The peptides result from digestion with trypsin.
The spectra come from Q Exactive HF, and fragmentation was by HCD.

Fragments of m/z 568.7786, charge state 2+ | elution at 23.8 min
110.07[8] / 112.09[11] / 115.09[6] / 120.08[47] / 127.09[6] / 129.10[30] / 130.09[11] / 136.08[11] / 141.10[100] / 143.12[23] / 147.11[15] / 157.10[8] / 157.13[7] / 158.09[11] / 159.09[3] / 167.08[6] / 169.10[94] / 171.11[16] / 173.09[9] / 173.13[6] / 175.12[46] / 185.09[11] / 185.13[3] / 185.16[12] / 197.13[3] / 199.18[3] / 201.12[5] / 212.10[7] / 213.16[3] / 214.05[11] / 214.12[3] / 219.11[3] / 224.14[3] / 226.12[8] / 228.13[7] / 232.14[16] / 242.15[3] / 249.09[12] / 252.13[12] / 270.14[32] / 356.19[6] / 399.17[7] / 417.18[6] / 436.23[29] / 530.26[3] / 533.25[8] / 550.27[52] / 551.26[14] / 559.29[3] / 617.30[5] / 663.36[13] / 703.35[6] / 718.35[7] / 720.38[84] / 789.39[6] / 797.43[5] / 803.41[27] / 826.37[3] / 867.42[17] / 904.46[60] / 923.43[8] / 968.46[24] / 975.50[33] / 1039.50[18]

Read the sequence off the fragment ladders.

Precursor m/z 568.7786, charge 2+, neutral mass 1135.543 Da.

Start at 19.018 (water plus a proton) and follow the y series from the C-terminus:
y1 175.12: +156.10 = R
y2 232.14: +57.02 = G
y4 436.23: +204.09 = a mass that would fit F + G
y5 550.27: +114.04 = N
y6 663.36: +113.09 = L/I
y7 720.38: +57.02 = G
y8 867.42: +147.04 = M(+15.99)
y9 968.46: +101.04 = T
y10 1039.50: +71.04 = A
The last y ion falls 97.05 short of MH+, which corresponds to P

b ladder from the N-terminus, baseline proton = 1.007:
b2 169.10: +168.09 = a mass that would fit A + P
b3 270.14: +101.04 = T
b4 417.18: +147.04 = M(+15.99)

Together the steps give PATM[Oxidation]GLN{204.09}GR, with each open stretch written as its mass. Mass does not tell L from I, so L stands for either.

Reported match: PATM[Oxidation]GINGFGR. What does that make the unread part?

204.09: GF, 204.090 by calculation
Total: 1135.544 Da calculated, 1135.543 Da from the precursor.

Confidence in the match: very strong, 99%
Annotated peaks:
* 112.09 = immonium R-NH3
* 120.08 = immonium F
* 141.10 = a2+
* 143.12 = int GI-CO
* 158.09 = y1-NH3+
* 169.10 = b2+
* 171.11 = int GI
* 173.09 = int AT
* 175.12 = y1+
* 228.13 = int IN
* 232.14 = y2+
* 242.15 = a3+
* 249.09 = int TM[Oxidation]
* 252.13 = b3-H2O+
* 270.14 = b3+
* 399.17 = b4-H2O+
* 417.18 = b4+
* 436.23 = y4+
* 533.25 = y5-NH3+
* 550.27 = y5+
* 663.36 = y6+
* 703.35 = y7-NH3+
* 720.38 = y7+
* 803.41 = y8-CH4SO+
* 867.42 = y8+
* 904.46 = y9-CH4SO+
* 968.46 = y9+
* 975.50 = y10-CH4SO+
* 1039.50 = y10+